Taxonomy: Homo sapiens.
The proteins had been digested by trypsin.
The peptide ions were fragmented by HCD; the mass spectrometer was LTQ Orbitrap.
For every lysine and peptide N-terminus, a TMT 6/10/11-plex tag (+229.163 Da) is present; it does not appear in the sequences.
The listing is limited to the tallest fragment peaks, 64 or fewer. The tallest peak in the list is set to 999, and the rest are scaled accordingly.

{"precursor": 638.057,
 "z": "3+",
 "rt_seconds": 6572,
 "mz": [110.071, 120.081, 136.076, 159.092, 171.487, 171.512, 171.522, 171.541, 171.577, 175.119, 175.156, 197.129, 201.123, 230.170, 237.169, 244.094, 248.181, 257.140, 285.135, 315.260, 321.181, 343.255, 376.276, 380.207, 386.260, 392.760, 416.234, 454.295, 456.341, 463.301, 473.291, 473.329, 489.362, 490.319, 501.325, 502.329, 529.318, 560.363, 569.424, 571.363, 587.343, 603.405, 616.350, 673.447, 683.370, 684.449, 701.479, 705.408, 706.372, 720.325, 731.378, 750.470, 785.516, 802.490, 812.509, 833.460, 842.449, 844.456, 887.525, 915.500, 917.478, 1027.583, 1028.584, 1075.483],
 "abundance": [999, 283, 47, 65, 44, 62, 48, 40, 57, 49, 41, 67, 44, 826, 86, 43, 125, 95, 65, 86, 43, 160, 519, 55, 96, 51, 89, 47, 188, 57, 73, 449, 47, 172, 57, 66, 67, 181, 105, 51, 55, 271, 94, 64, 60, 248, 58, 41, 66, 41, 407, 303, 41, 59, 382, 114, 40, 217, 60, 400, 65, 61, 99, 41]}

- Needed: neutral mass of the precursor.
  It is 1911.149 Da, since (m/z − 1.00728) × 3 gives that value.

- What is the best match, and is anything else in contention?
  LILDQLGGAEISPK (prob. 99%)

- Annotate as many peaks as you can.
  m/z 230.17: whole tag
m/z 237.17: y2²⁺
m/z 315.26: a1
m/z 343.26: b1
m/z 376.28: y1
m/z 456.34: b2
m/z 473.33: y2
m/z 560.36: y3
m/z 569.42: b3
m/z 673.45: y4
m/z 684.45: b4
m/z 802.49: y5
m/z 812.51: b5
Probably mixed in: DALSDLALHFLNK, 3+, precursor 639.04. Ions: b2 416.23, y2 490.32, b3 529.32, y3 603.41, b4 616.35, b5 731.38, y4 750.47, b7 915.50, b8 1028.58